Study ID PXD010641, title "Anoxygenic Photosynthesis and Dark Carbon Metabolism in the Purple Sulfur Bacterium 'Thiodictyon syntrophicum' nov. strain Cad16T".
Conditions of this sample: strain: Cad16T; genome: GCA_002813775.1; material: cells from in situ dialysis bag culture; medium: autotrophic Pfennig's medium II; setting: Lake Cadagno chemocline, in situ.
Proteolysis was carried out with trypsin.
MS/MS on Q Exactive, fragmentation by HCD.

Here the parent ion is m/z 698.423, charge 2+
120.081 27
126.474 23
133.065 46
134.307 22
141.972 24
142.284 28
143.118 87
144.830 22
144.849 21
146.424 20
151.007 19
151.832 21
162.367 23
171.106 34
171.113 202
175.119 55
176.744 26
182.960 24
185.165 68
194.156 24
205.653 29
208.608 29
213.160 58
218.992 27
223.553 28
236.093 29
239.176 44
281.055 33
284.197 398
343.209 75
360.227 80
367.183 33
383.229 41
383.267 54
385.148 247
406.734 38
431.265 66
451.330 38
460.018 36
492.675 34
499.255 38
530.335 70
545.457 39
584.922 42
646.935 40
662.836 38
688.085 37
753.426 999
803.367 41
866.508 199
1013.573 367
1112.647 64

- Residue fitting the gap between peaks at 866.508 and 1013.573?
  Observed 147.065, residue mass 147.068, matched to phenylalanine (F).

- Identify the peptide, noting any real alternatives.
  1. AVLVFLPEAIPAR | 99%

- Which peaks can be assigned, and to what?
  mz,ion
120.081,imm. F
143.118,a2
171.113,b2
175.119,y1
185.165,int. VL-CO
213.160,int. VL
284.197,b3
343.209,y3
360.227,int. LVF
383.267,b4
530.335,b5
753.426,y7
866.508,y8
1013.573,y9
1112.647,y10

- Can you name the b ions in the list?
  b2, b3, b4 and b5.

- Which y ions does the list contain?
  y1, y3, y7, y8, y9 and y10.

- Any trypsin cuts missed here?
  No, none.